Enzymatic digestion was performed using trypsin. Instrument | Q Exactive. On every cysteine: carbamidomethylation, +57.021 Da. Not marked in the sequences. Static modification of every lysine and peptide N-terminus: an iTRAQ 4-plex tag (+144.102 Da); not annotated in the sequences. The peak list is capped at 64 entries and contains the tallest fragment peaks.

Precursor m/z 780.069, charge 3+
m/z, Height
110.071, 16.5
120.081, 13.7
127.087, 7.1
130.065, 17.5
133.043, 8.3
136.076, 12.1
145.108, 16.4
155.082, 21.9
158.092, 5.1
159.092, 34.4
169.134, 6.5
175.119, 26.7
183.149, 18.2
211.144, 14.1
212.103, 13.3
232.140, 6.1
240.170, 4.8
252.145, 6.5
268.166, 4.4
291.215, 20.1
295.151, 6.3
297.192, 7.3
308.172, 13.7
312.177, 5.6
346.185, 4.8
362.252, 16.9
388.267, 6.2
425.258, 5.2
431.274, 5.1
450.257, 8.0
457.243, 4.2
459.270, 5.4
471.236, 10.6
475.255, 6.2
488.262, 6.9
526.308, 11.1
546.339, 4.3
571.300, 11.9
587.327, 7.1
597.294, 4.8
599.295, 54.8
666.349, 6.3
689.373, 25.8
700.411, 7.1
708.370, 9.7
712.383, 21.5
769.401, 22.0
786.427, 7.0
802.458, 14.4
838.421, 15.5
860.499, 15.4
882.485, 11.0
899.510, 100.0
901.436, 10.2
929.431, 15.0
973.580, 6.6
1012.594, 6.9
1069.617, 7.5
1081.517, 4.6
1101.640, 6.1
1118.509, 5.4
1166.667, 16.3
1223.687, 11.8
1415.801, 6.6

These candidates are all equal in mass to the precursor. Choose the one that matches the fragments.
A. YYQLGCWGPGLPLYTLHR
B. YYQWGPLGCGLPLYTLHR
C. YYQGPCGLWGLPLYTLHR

(A)

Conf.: very strong
Fragment matches: 175.119 = y1+ | 312.177 = y2+ | 425.258 = y3+ | 526.308 = y4+ | 689.373 = y5+ | 802.458 = y6+ | 899.510 = y7+ | 450.257 = y7++ | 1012.594 = y8+ | 1069.617 = y9+ | 1166.667 = y10+ | 1223.687 = y11+ | 308.172 = b1+ | 471.236 = b2+ | 599.295 = b3+ | 712.383 = b4+ | 769.401 = b5+ | 929.431 = b6+ | 158.092 = y1-NH3+ | 295.151 = y2-NH3+ | 882.485 = y7-NH3+ | 571.300 = a3+ | 901.436 = a6+ | 127.087 = GP-CO internal | 155.082 = GP internal | 183.149 = LP-CO internal | 211.144 = LP internal | 212.103 = GPG internal | 268.166 = PGL internal | 475.255 = PLYT internal | 110.071 = Imm-H | 133.043 = Imm-C(cam) | 136.076 = Imm-Y | 159.092 = Imm-W | 145.108 = intact tag